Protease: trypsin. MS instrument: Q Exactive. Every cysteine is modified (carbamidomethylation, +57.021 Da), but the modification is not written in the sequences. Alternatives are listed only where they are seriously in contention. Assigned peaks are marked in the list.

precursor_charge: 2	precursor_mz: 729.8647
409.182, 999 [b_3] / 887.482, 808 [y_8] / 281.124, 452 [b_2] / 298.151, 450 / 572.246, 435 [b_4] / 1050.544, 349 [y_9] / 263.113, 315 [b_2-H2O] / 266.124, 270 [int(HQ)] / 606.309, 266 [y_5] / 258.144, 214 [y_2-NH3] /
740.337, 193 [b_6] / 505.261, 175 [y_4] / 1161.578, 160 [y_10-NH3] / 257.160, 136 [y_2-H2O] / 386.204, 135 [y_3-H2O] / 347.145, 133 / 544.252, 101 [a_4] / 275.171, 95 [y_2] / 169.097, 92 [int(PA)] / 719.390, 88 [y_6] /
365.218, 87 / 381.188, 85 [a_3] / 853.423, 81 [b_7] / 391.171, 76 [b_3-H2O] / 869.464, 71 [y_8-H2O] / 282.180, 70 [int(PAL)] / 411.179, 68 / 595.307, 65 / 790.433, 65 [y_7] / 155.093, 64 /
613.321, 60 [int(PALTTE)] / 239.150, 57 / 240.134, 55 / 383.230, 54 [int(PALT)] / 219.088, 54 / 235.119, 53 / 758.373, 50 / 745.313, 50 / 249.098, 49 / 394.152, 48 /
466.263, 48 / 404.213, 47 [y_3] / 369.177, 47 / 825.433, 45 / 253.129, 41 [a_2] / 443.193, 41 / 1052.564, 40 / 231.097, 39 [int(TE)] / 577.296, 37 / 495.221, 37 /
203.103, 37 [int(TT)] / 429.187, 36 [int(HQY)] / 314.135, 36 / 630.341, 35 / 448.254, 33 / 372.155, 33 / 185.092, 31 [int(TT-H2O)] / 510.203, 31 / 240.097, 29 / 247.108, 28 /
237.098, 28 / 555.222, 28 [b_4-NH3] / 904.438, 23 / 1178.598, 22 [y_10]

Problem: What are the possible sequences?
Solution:
  (+42.01)-THQYPALTTEQK [secure]

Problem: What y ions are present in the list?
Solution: y2, y3, y4, y5, y6, y7, y8, y9 and y10.